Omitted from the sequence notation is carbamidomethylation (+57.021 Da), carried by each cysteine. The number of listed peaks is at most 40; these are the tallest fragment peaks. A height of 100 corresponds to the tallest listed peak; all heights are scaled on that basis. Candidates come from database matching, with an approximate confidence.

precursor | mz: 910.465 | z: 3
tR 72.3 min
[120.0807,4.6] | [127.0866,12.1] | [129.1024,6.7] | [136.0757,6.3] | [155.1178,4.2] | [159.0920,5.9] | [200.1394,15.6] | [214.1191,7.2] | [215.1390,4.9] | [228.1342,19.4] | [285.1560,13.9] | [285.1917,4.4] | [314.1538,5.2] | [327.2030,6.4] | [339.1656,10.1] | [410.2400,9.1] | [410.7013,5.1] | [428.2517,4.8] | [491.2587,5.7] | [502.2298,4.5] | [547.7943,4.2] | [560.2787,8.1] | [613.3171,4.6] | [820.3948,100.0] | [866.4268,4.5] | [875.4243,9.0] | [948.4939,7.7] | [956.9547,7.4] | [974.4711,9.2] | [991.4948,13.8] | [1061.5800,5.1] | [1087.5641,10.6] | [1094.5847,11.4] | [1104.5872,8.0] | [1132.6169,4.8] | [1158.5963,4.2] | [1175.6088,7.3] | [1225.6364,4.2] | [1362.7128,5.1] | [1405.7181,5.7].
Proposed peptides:
1. NIGIGGSDLGPLMVTEALK(+43.01)PYSSGGPR (confidence 0.90)
Calculated monoisotopic mass: 2728.3854 Da
Matched intensity: 61%
Species: Homo sapiens
Observed mass: 2728.373 Da
Order not fixed by the main ion series: N1-I2, I4-L12, T15-E16, P20-Y21, S22-R27
Ion assignments:
[120.0807,4.6] unassigned | [127.0866,12.1] unassigned | [129.1024,6.7] unassigned | [136.0757,6.3] imm Y | [155.1178,4.2] unassigned | [159.0920,5.9] unassigned | [200.1394,15.6] a2 | [214.1191,7.2] unassigned | [215.1390,4.9] unassigned | [228.1342,19.4] b2 | [285.1560,13.9] b3 | [285.1917,4.4] LK(+43.01) internal | [314.1538,5.2] unassigned | [327.2030,6.4] unassigned | [339.1656,10.1] unassigned | [410.2400,9.1] unassigned | [410.7013,5.1] y8^2 | [428.2517,4.8] unassigned | [491.2587,5.7] unassigned | [502.2298,4.5] unassigned | [547.7943,4.2] unassigned | [560.2787,8.1] y6 | [613.3171,4.6] unassigned | [820.3948,100.0] y8 | [866.4268,4.5] unassigned | [875.4243,9.0] unassigned | [948.4939,7.7] unassigned | [956.9547,7.4] unassigned | [974.4711,9.2] y9-17 | [991.4948,13.8] y9 | [1061.5800,5.1] unassigned | [1087.5641,10.6] unassigned | [1094.5847,11.4] b12 | [1104.5872,8.0] y10 | [1132.6169,4.8] unassigned | [1158.5963,4.2] y11-17 | [1175.6088,7.3] y11 | [1225.6364,4.2] b13 | [1362.7128,5.1] unassigned | [1405.7181,5.7] y13.

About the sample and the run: The sample was prepared from Homo sapiens. Sample conditions: clinical group: histologically normal; time: adult; material: monocytes; extract: basic reversed-phase peptide fractionation; method: basic reversed-phase fractionation, LTQ Orbitrap Elite; fraction: 04. The peptide ions were fragmented by HCD.